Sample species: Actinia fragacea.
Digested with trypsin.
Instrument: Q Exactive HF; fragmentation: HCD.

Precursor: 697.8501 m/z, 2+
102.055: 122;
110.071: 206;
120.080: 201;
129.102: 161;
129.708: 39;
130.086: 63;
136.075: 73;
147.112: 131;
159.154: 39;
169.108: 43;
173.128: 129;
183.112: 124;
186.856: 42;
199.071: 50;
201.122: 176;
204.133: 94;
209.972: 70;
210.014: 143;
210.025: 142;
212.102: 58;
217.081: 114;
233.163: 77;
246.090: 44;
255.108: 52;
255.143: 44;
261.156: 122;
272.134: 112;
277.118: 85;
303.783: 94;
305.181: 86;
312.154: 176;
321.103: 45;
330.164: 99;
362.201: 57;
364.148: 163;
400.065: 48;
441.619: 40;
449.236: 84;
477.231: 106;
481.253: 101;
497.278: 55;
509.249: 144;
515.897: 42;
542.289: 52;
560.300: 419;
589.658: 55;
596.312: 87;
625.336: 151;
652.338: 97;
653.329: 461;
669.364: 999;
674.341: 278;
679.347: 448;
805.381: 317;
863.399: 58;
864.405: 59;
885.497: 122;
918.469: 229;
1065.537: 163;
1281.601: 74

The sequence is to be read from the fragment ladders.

With a charge of 2+, the precursor at m/z 697.8501 amounts to 1393.686 Da as a neutral molecule.

y-ion series, C-terminus onward, starting at 19.018 (water plus a proton):
y1 147.112: +128.094 = K
y2 261.156: +114.044 = N
y3 362.201: +101.045 = T
y5 560.300: +198.099 = perhaps P + T (order unknown)
y6 674.341: +114.041 = N
y7 805.381: +131.040 = M
y8 918.469: +113.088 = L/I
y9 1065.537: +147.068 = F
y11 1281.601: +216.064 = perhaps D + T, or E + S (order unknown)
Subtracting the last y ion from MH+: 113.09 = L/I

b ladder, starting at 1.007 for a proton, read from the N-terminus:
b2 201.122: +200.115 = perhaps L/I + S, or T + V (order unknown)
b3 330.164: +129.042 = E
b4 477.231: +147.067 = F

b 201.122 plus y 1281.601 differs from the neutral mass plus two protons by 87.02 = S

From these steps alone: LSEFLMN[gap 198.099]TNK. I and L are not distinguished.

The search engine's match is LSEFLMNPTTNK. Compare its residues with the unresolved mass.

Gap 198.099 -> PT (198.100)
Its calculated mass is 1393.691 Da, and the precursor gives 1393.686.

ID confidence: very high, 99%
Assignments:
* 560.30 = y5
* 805.38 = y7
* 674.34 = y6
* 918.47 = y8
* 120.08 = immonium F
* 201.12 = b2
* 312.15 = b3-18
* 364.15 = int(SEF)
* 1065.54 = y9
* 129.10 = y1-18
* 147.11 = y1
* 173.13 = a2
* 183.11 = b2-18
* 102.06 = immonium E
* 261.16 = y2
* 477.23 = b4
* 330.16 = b3
* 449.24 = a4
* 1281.60 = y11
* 130.09 = y1-17
* 362.20 = y3
* 542.29 = y5-18